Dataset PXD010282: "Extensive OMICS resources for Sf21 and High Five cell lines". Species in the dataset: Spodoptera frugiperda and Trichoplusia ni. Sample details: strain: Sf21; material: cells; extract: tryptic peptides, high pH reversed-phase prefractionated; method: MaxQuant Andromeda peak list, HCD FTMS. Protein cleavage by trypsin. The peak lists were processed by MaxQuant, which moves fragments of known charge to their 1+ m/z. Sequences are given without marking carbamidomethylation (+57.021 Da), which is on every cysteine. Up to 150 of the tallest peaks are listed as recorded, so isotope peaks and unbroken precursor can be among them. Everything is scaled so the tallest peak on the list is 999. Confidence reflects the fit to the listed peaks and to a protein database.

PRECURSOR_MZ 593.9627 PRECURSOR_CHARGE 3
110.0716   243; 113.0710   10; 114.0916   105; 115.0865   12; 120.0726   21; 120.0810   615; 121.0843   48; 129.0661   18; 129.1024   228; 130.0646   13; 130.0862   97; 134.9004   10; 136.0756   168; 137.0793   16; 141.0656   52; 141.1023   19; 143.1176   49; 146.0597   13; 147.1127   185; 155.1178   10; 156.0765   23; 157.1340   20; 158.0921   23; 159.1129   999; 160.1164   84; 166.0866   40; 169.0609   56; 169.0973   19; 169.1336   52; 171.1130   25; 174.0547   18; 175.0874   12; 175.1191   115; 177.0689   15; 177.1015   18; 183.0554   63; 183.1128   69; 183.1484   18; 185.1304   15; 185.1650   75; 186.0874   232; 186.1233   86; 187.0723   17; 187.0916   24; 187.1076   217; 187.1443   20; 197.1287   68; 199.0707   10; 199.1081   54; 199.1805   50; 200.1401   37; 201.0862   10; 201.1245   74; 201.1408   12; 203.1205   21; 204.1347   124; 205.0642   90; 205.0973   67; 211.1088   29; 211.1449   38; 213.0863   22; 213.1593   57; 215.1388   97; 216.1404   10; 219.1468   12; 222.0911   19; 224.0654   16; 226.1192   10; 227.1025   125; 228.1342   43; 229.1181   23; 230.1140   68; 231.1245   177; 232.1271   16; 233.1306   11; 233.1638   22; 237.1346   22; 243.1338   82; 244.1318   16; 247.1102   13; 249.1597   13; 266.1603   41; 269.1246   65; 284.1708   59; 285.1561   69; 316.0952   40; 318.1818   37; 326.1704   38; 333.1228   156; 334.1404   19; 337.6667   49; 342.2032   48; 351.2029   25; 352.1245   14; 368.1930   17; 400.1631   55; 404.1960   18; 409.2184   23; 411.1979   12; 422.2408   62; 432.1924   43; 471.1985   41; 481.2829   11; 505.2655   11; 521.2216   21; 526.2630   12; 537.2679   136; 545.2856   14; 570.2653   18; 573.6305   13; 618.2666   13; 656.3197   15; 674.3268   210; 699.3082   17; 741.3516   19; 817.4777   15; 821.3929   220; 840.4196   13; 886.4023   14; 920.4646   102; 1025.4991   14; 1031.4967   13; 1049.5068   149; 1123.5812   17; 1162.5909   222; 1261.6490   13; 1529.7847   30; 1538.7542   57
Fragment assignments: 159.1129 a(2), 120.0810 imm F, 110.0716 imm H, 186.0874 internal GQ, 129.1024 y(1)-H2O, 1162.5909 y(10), 821.3929 y(7), 187.1076 b(2), 674.3268 y(6), 147.1127 y(1), 333.1228 internal M[Oxidation]GQ, 1049.5068 y(9), 537.2679 y(5), 204.1347 y(2), 920.4646 y(8), 215.1388 internal LE-CO, 130.0862 y(1)-NH3, 205.0642 internal M[Oxidation]G, 186.1233 y(2)-H2O, 160.1164 a(2) 13C, 243.1338 internal LE, 185.1650 internal VL-CO, 201.1245 internal EV-CO, 285.1561 internal GQV, 205.0973 internal FG, 422.2408 y(4), 213.1593 internal VL, 400.1631 internal FHD, 337.6667 y(6)^2+, 342.2032 internal VLE, 121.0843 imm F 13C, 432.1924 internal VM[Oxidation]GQ, 228.1342 internal QV, 471.1985 internal FHDA, 200.1401 internal QV-CO, 1529.7847 y(14)-CH4SO, 211.1088 internal EV-H2O, 351.2029 y(3), 187.0916 internal GQ 13C, 229.1181 internal EV, 158.0921 internal GQ-CO, 169.0973 b(2)-H2O, 334.1404 b(3), 177.1015 internal FG-CO, 187.0723 internal DA, 177.0689 internal M[Oxidation]G-CO, 656.3197 y(6)-H2O, 1031.4967 y(9)-H2O, 247.1102 internal VM[Oxidation], 1261.6490 y(11), 411.1979 y(7)^2+, 216.1404 internal LE-CO 13C
Suggested sequence: SVM[Oxidation]GQVLEVFHDAFGK [99%]
Modified residues: oxidation on M3
Formula: C80H122N20O24S
Cleavages seen: 13 of 15